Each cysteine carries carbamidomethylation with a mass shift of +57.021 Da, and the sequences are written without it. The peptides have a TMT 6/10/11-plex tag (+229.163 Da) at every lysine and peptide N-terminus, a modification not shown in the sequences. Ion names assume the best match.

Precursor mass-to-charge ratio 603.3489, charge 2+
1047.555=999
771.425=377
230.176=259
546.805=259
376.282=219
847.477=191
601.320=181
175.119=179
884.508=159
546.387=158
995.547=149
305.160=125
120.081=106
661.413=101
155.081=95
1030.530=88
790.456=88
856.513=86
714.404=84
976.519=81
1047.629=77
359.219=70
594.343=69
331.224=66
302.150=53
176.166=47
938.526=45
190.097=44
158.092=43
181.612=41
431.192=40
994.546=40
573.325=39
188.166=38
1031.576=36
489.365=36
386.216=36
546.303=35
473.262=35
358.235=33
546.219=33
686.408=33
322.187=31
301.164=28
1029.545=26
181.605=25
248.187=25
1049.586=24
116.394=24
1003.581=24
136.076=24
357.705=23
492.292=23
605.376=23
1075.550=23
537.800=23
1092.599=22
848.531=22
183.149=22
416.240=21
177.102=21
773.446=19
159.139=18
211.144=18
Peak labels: y1 at 175.119, y2 at 322.187, y4 at 492.292, y5 at 605.376, y7 at 790.456, y8 at 847.477, b1 at 359.219, b2 at 416.240, b3 at 473.262, b4 at 601.320, b5 at 714.404, b6 at 771.425, b7 at 884.508, b8 at 1031.576, y1-NH3 at 158.092, y2-NH3 at 305.160, y7-NH3 at 773.446, a1 at 331.224, a4 at 573.325, a5 at 686.408, a7 at 856.513, a8 at 1003.581, p-H2O²⁺ at 594.343, imm(F) at 120.081
Best candidate: EGGQLGIFR
Posterior probability: 0.99
Calculated mass: 1204.6767 Da
Intensity explained: 38%
Cleavages seen: 8 of 8
From protein: Hydrogenase-1 large chain (hyaB, P0ACD8)
Organism: Escherichia coli
Neutral mass: 1204.683 Da

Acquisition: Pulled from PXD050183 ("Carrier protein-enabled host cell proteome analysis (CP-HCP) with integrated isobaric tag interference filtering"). Sample origin: Escherichia coli. Cleavage enzyme: trypsin. Measured on Orbitrap Fusion (HCD).